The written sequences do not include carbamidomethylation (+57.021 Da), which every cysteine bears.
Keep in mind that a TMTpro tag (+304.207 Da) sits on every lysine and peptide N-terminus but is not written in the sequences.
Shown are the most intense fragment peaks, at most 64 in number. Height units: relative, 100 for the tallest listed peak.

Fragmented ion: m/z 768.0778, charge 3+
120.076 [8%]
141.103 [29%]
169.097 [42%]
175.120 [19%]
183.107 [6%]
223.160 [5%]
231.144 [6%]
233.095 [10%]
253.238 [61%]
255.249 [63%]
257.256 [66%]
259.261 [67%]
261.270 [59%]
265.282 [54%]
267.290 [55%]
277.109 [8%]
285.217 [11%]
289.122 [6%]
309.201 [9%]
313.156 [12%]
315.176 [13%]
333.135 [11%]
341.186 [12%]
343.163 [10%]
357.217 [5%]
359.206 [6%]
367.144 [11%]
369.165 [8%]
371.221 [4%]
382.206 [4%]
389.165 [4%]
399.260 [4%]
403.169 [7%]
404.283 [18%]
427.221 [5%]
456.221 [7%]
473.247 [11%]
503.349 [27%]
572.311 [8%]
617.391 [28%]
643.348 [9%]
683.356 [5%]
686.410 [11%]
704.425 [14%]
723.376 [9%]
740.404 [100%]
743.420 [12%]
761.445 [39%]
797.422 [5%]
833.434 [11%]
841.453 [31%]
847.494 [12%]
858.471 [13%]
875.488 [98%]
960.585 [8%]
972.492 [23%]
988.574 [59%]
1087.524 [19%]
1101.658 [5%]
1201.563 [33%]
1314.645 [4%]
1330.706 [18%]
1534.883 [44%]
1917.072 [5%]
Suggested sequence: VVNSGNLLNDMTPAVNPSR [0.99]
Modified residues: only the fixed ones
Precursor error: +1.9 ppm
Matched intensity: 51%
Cleavages seen: 17 of 18
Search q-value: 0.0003
Precursor neutral mass: 2301.212 Da
Residues whose order the peaks leave open: P17-S18
Marked peaks: 175.120 y1, 359.206 y3, 473.247 y4, 572.311 y5, 643.348 y6, 740.404 y7, 841.453 y8, 972.492 y9, 1087.524 y10, 1201.563 y11, 1314.645 y12, 404.283 b1, 503.349 b2, 617.391 b3, 704.425 b4, 761.445 b5, 875.488 b6, 988.574 b7, 1101.658 b8, 456.221 y4-NH3, 723.376 y7-NH3, 686.410 b4-H2O, 858.471 b6-NH3, 847.494 a6, 960.585 a7, 141.103 internal PA-CO, 169.097 internal PA, 233.095 internal MT, 343.163 internal LND, 382.206 internal PAVN

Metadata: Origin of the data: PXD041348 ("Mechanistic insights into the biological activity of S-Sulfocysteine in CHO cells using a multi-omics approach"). Source species: Cricetulus griseus. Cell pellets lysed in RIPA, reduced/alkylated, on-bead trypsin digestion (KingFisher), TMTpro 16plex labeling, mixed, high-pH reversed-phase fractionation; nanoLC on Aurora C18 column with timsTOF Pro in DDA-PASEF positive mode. Sample details: run type: fraction series; strain: CHO-K1 GS; material: cells; extract: tryptic peptides, high pH reversed-phase fraction; fraction: fraction 3. Digestion was done with trypsin. The peptides were measured on timsTOF Pro.